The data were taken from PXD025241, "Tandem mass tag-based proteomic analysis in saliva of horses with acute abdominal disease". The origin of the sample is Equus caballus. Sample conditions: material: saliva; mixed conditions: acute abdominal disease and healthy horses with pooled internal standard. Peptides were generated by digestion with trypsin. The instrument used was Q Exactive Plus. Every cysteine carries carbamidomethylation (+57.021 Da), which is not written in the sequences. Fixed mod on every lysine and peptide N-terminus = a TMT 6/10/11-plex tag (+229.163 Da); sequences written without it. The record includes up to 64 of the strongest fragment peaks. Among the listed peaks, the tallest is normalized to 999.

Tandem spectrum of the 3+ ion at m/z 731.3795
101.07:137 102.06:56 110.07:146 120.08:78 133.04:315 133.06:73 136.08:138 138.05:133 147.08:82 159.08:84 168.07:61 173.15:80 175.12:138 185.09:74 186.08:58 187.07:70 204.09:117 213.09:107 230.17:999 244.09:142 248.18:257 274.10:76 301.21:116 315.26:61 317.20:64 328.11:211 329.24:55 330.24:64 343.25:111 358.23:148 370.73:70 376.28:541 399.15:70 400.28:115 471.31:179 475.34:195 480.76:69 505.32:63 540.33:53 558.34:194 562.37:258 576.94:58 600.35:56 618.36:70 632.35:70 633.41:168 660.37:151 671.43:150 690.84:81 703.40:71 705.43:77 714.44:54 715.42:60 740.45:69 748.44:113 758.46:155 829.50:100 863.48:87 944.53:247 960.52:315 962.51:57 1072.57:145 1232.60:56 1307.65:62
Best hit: QLSLSADQCPDDASVK - 99%
Modifications: only the fixed ones
Calculated monoisotopic mass: 2191.1196 Da
Cleavages seen: 15 of 15
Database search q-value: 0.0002
Precursor neutral mass: 2191.117 Da
Explained peaks:
y1	376.28
y2	475.34
y3	562.37
y4	633.41
y5	748.44
y6	863.48
y7	960.52
y7++	480.76
b1	358.23
b2	471.31
b3	558.34
b4	671.43
b5	758.46
b6	829.50
b7	944.53
b8	1072.57
b9	1232.60
b3-H2O	540.33
b5-H2O	740.45
a1	330.24
SAD internal	274.10
PDD internal	328.11
PDDA internal	399.15
Q immonium	101.07
C(cam) immonium	133.04
tag ion	230.17